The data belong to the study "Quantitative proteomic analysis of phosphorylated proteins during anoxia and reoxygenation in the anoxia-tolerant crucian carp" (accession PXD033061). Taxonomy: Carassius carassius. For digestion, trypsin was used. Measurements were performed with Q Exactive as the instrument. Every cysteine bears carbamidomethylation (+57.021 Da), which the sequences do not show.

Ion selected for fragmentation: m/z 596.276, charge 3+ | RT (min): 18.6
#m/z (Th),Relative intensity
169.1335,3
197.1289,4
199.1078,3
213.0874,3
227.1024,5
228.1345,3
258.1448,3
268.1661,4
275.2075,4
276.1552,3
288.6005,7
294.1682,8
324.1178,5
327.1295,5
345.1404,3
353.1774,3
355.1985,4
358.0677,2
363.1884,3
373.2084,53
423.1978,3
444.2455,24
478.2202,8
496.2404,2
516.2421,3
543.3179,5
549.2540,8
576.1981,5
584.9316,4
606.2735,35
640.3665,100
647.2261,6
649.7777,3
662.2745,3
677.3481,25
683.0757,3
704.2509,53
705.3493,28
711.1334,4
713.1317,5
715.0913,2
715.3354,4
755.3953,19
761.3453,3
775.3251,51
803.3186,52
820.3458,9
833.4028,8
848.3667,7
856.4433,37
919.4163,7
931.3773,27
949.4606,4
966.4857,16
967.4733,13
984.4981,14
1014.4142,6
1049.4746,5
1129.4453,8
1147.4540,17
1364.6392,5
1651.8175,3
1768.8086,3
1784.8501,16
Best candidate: RHS(ph)DAGVQTDPVAPEK - 99%
Chemical formula: C71H116N23O29P
Theoretical neutral mass: 1785.8047 Da
Explained intensity: 84%
Bonds covered: 12 of 15
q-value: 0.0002
Observed mass: 1785.806 Da
Order not shown by the fragments: R1-H2, S3-D4, E15-K16
Interpreted peaks: internal-PV-CO = 169.1335, internal-PV = 197.1289, internal-PE-CO = 199.1078, internal-DP = 213.0874, internal-PE = 227.1024, internal-VQ = 228.1345, y2-H2O = 258.1448, internal-PVA = 268.1661, y2 = 276.1552, b4²⁺ = 288.6005, b2 = 294.1682, b5²⁺ = 324.1178, internal-QTD-H2O = 327.1295, internal-QTD = 345.1404, b7-H3PO4²⁺ = 353.1774, y3-H2O = 355.1985, b3-H3PO4 = 363.1884, y3 = 373.2084, y4 = 444.2455, b4-H3PO4 = 478.2202, y5 = 543.3179, b5-H3PO4 = 549.2540, b4 = 576.1981, b6-H3PO4 = 606.2735, y6 = 640.3665, b5 = 647.2261, b6 = 704.2509, b7-H3PO4 = 705.3493, y7 = 755.3953, a7 = 775.3251, b7 = 803.3186, b8-H3PO4 = 833.4028, y8 = 856.4433, b8 = 931.3773, y9-H2O = 966.4857, y9-NH3 = 967.4733, y9 = 984.4981, b9-H2O = 1014.4142, b10-H3PO4 = 1049.4746, b10-H2O = 1129.4453, b10 = 1147.4540